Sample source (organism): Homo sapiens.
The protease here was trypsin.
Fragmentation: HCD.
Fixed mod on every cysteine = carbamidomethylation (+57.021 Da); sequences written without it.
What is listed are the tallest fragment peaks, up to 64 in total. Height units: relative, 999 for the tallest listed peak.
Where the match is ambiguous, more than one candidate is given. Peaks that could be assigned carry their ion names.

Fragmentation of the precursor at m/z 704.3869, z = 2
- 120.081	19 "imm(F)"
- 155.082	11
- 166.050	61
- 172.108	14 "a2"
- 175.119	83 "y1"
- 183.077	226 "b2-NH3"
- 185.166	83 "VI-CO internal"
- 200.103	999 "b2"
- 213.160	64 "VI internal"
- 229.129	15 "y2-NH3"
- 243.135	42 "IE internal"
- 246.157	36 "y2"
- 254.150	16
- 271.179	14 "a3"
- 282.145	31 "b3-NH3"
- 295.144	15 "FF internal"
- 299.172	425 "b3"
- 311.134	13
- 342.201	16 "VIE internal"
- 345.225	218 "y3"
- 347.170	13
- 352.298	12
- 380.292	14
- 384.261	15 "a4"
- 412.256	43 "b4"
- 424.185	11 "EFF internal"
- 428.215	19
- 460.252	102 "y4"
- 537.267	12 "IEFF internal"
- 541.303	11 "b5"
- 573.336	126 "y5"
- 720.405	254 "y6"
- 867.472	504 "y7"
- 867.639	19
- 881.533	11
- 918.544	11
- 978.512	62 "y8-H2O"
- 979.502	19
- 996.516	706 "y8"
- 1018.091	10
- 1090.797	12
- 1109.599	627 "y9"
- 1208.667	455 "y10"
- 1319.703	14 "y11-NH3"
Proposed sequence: AQVIEFFIDVAR - almost certain
Modifications: none; Molecular formula: C66H102N16O18; Monoisotopic mass: 1406.7558 Da; Explained intensity: 96%; Bond coverage: 10 of 11; Protein's organism: Homo sapiens; Observed mass: 1406.759 Da; Residues whose order the peaks leave open: A1-Q2